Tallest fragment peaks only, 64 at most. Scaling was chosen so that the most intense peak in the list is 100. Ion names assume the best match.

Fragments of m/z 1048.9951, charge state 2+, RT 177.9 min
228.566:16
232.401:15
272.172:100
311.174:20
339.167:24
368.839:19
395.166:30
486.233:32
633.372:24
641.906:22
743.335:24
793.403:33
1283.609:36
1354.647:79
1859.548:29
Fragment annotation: 272.172 (y2); 311.174 (a3); 339.167 (b3); 486.233 (b4); 633.372 (y5); 743.335 (b6); 793.403 (y6); 1283.609 (y10); 1354.647 (y11)
Peptide candidates:
- [Gln->pyro-Glu]-QNLFQEADDFLC[Carbamidomethyl]TFLPR - 0.90
PTMs: cyclisation to pyroglutamate on the N-terminus and carbamidomethylation on C12 | Calculated mass: 2095.9673 Da | Precursor error: +4.0 ppm | Bonds covered: 7 of 16 | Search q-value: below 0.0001 | Source protein: Proteasome activator complex subunit 2 (Psme2, P97372) | Protein positions: 22-38 | Protein's organism: Mus musculus | Measured neutral mass: 2095.976 Da | Residues the ladder does not order: Q1-L3, Q5-E6, D8-L11, T13-L15, P16-R17

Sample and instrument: Organism: Mus musculus. Experimental condition: strain: A20; tumor type: B cell lymphoma; extract: membrane-enriched fraction. The digest was prepared with trypsin. Run on Q Exactive, fragmented with HCD.